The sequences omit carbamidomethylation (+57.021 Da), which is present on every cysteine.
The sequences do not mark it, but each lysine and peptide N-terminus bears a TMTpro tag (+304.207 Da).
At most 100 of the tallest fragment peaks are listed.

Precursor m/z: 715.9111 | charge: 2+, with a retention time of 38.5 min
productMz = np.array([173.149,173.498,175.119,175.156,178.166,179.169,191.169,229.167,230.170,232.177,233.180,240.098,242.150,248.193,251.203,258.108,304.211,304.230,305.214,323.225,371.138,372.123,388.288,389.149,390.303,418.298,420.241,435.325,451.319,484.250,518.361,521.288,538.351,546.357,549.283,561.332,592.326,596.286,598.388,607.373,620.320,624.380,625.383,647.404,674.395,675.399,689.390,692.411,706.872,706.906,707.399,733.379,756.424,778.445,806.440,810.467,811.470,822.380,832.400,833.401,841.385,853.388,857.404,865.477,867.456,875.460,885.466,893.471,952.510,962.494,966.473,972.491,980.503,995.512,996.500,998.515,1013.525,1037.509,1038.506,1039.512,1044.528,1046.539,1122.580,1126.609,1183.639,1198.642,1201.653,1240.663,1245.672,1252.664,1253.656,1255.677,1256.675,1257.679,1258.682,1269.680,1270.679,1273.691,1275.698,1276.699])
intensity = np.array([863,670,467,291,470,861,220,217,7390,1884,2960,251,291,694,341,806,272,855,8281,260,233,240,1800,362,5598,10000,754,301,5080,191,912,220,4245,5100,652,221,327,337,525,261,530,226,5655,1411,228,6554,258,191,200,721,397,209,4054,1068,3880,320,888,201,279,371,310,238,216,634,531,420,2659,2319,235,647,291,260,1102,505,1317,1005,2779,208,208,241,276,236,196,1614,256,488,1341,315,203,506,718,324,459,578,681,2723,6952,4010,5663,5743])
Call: LQEMSSK
Confidence: secure
Alternative assignments: none in contention
PTMs: only the fixed ones | Monoisotopic mass: 1429.8096 Da | Mass error: -1.4 ppm | Share of listed intensity explained: 55% | Cleavages seen: 6 of 6 | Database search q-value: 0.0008 | Species: Rattus norvegicus | Measured neutral mass: 1429.808 Da | Residues the ladder does not order: none
Peak assignments: 240.098 is QE-H2O internal; 258.108 is QE internal; 305.214 is intact tag; 371.138 is QEM-H2O internal; 389.149 is QEM internal; 390.303 is a1; 418.298 is b1; 451.319 is y1; 518.361 is a2; 538.351 is y2; 546.357 is b2; 607.373 is y3-H2O; 625.383 is y3; 647.404 is a3; 675.399 is b3; 706.906 is prec-H2O++; 707.399 is prec-NH3++; 756.424 is y4; 778.445 is a4; 806.440 is b4; 865.477 is a5; 867.456 is y5-H2O; 875.460 is b5-H2O; 885.466 is y5; 893.471 is b5; 952.510 is a6; 962.494 is b6-H2O; 980.503 is b6; 995.512 is y6-H2O; 996.500 is y6-NH3; 1013.525 is y6

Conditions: organism=Rattus norvegicus. Conditions of this sample: material: whole brain. Peptides were generated by digestion with trypsin. The instrument in this experiment was Orbitrap Fusion; ions were fragmented by HCD.